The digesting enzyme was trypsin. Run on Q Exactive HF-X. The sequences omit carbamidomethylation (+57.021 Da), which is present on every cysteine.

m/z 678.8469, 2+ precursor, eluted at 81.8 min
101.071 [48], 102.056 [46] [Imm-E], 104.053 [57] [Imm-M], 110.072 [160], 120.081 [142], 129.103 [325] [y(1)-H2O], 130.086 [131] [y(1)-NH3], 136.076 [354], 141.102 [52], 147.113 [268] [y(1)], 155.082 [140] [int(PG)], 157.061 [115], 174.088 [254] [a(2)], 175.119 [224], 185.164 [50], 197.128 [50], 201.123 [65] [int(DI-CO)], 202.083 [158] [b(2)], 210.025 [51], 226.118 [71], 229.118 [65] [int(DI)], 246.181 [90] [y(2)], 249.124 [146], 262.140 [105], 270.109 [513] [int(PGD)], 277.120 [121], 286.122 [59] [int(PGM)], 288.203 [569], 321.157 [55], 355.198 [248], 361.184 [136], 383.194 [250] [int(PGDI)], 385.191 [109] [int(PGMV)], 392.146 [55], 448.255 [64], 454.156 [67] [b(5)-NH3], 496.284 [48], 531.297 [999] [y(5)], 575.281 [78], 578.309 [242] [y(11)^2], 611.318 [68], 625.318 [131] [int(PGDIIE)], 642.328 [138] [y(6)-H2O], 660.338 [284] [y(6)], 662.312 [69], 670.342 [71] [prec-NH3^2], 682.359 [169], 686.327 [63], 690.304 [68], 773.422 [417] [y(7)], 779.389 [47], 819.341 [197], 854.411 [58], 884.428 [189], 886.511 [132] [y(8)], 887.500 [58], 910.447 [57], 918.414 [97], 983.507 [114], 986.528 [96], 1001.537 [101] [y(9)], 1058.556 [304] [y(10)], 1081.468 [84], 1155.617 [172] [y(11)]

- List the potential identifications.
  NSPGDIIEPGMVK
P(correct): 99%
Next best: none close

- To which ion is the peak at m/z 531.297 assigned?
  You are looking at y(5) at m/z 531.297, which corresponds to the last 5 residues (PGMVK), charge 1+.